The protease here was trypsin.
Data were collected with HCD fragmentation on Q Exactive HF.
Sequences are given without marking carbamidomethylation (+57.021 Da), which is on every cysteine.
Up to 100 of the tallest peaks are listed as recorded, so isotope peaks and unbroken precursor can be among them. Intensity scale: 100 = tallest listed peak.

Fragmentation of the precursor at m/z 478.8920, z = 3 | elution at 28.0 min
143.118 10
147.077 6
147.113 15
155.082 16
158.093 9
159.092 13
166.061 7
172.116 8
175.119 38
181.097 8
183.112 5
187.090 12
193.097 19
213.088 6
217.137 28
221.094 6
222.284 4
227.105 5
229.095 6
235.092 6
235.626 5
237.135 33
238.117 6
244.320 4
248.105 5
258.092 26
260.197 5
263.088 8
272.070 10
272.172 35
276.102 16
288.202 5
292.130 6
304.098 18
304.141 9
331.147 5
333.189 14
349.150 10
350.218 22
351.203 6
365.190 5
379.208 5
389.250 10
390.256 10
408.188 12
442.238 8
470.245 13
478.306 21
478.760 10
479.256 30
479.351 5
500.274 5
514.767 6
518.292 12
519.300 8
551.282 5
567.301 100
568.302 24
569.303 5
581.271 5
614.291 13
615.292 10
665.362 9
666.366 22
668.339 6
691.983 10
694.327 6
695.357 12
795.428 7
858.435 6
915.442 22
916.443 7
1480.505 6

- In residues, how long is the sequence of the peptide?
  13 amino acid residues.

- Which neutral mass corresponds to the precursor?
  Computed: 1433.654 Da. Method: (m/z − 1.00728) × 3.

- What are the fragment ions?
  175.12 is y(1) +R | 333.19 is y(3) +GT | 470.25 is y(4) +H | 235.63 is y(4)(2+) | 567.30 is y(5) +P | 695.36 is y(6) +Q | 915.44 is y(8) +GY | 514.77 is y(9)(2+) +I | 276.10 is b(3) +GSM | 158.09 is y(1)-NH3 | 258.09 is b(3)-H2O | 248.11 is a(3) | 349.15 is int GYQ | 568.30 is y(5)+i | 569.30 is y(5)+2i | 916.44 is y(8)+i

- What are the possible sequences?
  GSMMIGYQPHGTR
Posterior probability: 0.99

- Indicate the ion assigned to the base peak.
  m/z 567.301 = y(5); the last 5 residues (PHGTR), charge 1+.

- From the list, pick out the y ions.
  y1, y3, y4, y5, y6, y8 and y9.

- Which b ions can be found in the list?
  b3.